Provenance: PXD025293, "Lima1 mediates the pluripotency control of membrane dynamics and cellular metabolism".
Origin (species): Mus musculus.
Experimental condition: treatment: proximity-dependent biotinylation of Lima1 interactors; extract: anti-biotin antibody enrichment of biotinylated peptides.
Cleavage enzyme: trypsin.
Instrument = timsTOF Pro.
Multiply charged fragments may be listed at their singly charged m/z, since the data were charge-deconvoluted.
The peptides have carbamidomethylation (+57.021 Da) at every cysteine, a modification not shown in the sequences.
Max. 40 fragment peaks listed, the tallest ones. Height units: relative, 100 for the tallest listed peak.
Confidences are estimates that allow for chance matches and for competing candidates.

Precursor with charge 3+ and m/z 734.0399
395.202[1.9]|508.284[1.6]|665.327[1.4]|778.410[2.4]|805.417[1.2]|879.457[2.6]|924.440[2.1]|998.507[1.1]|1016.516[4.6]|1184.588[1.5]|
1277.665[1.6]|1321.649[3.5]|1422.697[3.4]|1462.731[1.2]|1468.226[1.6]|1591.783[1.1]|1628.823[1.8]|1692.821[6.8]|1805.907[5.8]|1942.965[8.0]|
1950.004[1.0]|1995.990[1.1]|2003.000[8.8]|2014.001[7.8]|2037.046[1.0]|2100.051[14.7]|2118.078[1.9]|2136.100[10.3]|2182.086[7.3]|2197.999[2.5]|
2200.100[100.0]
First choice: SVAHITEADLFHTIETLM[+15.9949]R
Match confidence: confident, 99%
Other possibilities: none
Formula: C96H154N26O31S
Share of listed intensity explained: 76%
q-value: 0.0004
Protein: CCR4-NOT transcription complex subunit 1 (Cnot1, Q6ZQ08)
Protein positions: 1774-1792
Observed mass: 2199.098 Da
What each peak is:
- 395.20: b4
- 508.28: b5
- 665.33: y5
- 778.41: y6
- 879.46: y7
- 924.44: b9
- 998.51: y8-H2O
- 1016.52: y8
- 1184.59: b11
- 1321.65: b12
- 1422.70: b13
- 1462.73: y12
- 1591.78: y13
- 1628.82: y14-CH4SO
- 1692.82: y14
- 1805.91: y15
- 1942.97: y16
- 1950.00: y17-CH4SO
- 1995.99: y17-H2O
- 2014.00: y17
- 2200.10: precursor